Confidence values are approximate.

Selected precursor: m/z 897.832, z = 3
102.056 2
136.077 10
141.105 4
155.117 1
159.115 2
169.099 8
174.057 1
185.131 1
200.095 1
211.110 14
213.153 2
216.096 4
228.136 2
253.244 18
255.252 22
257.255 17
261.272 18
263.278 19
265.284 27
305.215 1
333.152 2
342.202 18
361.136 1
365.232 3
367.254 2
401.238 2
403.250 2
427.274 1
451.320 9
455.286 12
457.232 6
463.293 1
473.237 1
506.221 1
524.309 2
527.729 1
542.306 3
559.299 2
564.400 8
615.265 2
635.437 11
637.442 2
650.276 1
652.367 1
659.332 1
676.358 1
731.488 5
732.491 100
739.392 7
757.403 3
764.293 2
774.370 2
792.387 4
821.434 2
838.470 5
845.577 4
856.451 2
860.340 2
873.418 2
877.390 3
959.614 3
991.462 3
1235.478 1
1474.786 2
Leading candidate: (+42.01)-SVLISQSVINYVEEENIPALK(+304.21)
Match confidence: high, 99%
Elemental formula: C115[13C]7H200N26[15N]2O39
Theoretical neutral mass: 2690.4703 Da
Explained intensity: 52%
Cleavages seen: 10 of 20
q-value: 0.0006
Measured neutral mass: 2690.474 Da
Matched peaks:
102.056 2 a1
136.077 10 immonium Y
141.105 4 n/a
155.117 1 n/a
159.115 2 n/a
169.099 8 n/a
174.057 1 n/a
185.131 1 n/a
200.095 1 n/a
211.110 14 b2-H2O
213.153 2 n/a
216.096 4 int. SQ
228.136 2 int. IN
253.244 18 n/a
255.252 22 n/a
257.255 17 n/a
261.272 18 n/a
263.278 19 n/a
265.284 27 n/a
305.215 1 tag ion
333.152 2 n/a
342.202 18 b3
361.136 1 n/a
365.232 3 n/a
367.254 2 n/a
401.238 2 n/a
403.250 2 n/a
427.274 1 n/a
451.320 9 y1
455.286 12 b4
457.232 6 n/a
463.293 1 n/a
473.237 1 n/a
506.221 1 int. NYVE
524.309 2 b5-H2O
527.729 1 n/a
542.306 3 n/a
559.299 2 n/a
564.400 8 y2
615.265 2 n/a
635.437 11 y3
637.442 2 n/a
650.276 1 n/a
652.367 1 b6-H2O
659.332 1 n/a
676.358 1 n/a
731.488 5 n/a
732.491 100 y4
739.392 7 b7-H2O
757.403 3 b7
764.293 2 n/a
774.370 2 n/a
792.387 4 n/a
821.434 2 n/a
838.470 5 b8-H2O
845.577 4 y5
856.451 2 n/a
860.340 2 n/a
873.418 2 n/a
877.390 3 n/a
959.614 3 y6
991.462 3 n/a
1235.478 1 n/a
1474.786 2 b13

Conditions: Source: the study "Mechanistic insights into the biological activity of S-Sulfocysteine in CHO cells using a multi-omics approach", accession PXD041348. Sampled organism(s): Cricetulus griseus. Sample conditions: run type: fraction series; strain: CHO-K1 GS; material: cells; extract: tryptic peptides, high pH reversed-phase fraction; fraction: fraction 2. Protease: trypsin. Run on timsTOF Pro.